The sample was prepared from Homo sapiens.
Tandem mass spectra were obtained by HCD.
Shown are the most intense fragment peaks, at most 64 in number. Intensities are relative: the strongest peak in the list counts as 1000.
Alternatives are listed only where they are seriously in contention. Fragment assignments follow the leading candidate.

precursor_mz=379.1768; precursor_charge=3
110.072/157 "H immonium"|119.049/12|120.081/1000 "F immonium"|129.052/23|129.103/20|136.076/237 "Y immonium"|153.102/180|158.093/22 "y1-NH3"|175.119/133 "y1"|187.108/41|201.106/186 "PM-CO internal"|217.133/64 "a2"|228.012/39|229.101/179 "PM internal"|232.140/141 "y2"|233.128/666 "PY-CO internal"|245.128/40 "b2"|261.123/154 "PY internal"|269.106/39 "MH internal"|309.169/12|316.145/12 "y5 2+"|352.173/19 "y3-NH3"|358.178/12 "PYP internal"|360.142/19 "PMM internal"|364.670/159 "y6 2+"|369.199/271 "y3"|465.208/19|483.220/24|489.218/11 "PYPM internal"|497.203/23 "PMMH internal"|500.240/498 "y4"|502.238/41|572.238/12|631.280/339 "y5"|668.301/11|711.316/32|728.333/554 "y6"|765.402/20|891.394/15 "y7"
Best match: FPYPMMHGR
Confidence: firm
Calculated mass: 1134.5103 Da
Neutral mass: 1134.509 Da
Order taken from the database: F1-P2